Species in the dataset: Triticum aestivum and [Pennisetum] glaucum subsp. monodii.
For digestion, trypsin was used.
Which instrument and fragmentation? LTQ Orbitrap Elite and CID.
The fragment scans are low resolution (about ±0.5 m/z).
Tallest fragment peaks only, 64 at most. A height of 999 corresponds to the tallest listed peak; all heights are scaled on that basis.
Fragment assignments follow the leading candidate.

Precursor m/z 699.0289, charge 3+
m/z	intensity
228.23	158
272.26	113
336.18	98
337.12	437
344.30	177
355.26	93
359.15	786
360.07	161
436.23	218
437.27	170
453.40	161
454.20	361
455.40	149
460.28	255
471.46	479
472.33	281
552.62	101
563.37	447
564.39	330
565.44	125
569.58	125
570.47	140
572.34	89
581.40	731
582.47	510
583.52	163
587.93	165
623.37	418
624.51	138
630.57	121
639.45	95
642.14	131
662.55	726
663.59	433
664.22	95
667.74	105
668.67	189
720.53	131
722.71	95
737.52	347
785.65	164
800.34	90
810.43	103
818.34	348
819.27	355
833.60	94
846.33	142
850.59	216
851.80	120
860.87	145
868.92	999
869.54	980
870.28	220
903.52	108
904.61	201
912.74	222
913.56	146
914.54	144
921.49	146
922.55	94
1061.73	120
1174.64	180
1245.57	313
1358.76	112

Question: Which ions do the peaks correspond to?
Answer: b2 228.23, y2 272.26, y3 359.15, y3+i 360.07, y4 460.28, b10²⁺ 587.93, y5 623.37, y5+i 624.51, b6-NH3 639.45, y12²⁺ 720.53, y6 737.52, b14²⁺ 818.34, y7 850.59, b15²⁺ 868.92, y8-H2O or b16-H2O²⁺ 903.52, b16²⁺ 912.74, y8 921.49, y8+i 922.55, b9 1061.73, b10 1174.64, b11 1245.57, b12 1358.76

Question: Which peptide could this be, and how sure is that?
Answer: LNTDVLEEFLALNYTSPR
Conf.: 0.99

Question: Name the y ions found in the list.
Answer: y2, y3, y4, y5, y6, y7, y8 and y12.

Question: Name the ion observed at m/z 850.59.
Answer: Peak at m/z 850.59, assigned y7: the last 7 residues (LNYTSPR), charge 1+.

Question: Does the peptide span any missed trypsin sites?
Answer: Zero missed sites.

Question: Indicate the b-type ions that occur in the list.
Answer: b2, b9, b10, b11, b12, b14, b15 and b16.